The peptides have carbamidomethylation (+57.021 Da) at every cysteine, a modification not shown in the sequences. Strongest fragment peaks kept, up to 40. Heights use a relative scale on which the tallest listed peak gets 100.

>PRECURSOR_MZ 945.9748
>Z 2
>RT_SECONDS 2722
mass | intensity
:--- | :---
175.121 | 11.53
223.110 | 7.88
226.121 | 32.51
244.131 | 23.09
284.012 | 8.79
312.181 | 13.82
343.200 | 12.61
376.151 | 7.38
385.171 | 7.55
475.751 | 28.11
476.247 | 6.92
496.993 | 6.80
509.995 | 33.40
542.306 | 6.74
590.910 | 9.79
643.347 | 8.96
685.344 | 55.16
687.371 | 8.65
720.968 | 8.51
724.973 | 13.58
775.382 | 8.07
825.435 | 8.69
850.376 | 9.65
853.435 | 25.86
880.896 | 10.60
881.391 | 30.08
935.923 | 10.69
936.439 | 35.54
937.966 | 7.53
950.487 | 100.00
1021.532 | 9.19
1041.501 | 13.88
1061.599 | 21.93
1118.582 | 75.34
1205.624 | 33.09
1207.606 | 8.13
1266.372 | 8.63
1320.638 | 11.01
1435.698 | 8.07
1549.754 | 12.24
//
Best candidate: GSVVLDDSPAPPAPFEHR (near certain)
PTMs: none; Error: +4.2 ppm; Bonds covered: 11 of 17; Source protein: Myosin light chain kinase 3 (MYLK3, Q32MK0); Residues: 483-500; Species: Homo sapiens; Neutral mass: 1889.935 Da
Fragment ions: y1 (175.121), b3-H2O (226.121), b3 (244.131), y2 (312.181), b4 (343.200), y5 (685.344), y7 (853.435), y8 (950.487), y9 (1021.532), y10 (1118.582), y11 (1205.624), y12 (1320.638)

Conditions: This one is from Homo sapiens. The spectra were recorded with HCD fragmentation.